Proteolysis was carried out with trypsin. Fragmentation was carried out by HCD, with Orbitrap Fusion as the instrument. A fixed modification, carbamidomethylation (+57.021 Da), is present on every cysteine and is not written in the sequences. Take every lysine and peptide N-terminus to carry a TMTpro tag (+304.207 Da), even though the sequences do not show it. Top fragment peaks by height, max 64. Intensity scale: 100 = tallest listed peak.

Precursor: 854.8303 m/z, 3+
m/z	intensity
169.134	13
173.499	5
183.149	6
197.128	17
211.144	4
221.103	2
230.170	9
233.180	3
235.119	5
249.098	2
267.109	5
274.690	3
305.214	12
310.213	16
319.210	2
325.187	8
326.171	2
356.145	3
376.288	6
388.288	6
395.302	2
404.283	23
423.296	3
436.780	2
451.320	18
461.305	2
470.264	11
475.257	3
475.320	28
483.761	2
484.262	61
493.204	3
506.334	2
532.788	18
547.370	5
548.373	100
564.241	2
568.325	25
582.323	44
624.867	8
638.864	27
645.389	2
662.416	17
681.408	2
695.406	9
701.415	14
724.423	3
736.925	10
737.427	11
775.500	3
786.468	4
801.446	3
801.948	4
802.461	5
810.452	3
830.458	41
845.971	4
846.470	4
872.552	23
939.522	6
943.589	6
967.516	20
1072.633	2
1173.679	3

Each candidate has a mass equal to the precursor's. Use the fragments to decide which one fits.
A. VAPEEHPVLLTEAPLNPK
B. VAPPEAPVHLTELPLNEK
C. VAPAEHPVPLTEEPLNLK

Best fit: A
Ion types: b and y; matched: 22 for A, 3 for B and 3 for C.

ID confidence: 99%
Interpreted peaks: {"y1": 451.320, "y2": 548.373, "y2++": 274.690, "y3": 662.416, "y4": 775.500, "y5": 872.552, "y5++": 436.780, "y6": 943.589, "y7": 1072.633, "y8": 1173.679, "b1": 404.283, "b2": 475.320, "b4": 701.415, "b5": 830.458, "b6": 967.516, "b6++": 484.262, "b7++": 532.788, "b8++": 582.323, "b9++": 638.864, "b10++": 695.406, "b12++": 810.452, "b13++": 845.971, "y3-NH3": 645.389, "b6-H2O++": 475.257, "b11-H2O++": 736.925, "b12-H2O++": 801.446, "a1": 376.288, "a5": 802.461, "a6": 939.522, "int PV-CO": 169.134, "int PL-CO": 183.149, "int PV": 197.128, "int PL": 211.144, "int HP": 235.119, "int EH-H2O": 249.098, "int EH": 267.109, "int PVL": 310.213, "int PLN": 325.187, "int PEE": 356.145, "int PVLL": 423.296, "int PEEH": 493.204, "cleaved tag": 305.214, "b11-H2O++ isotope": 737.427, "b12-H2O++ isotope": 801.948, "b13++ isotope": 846.470}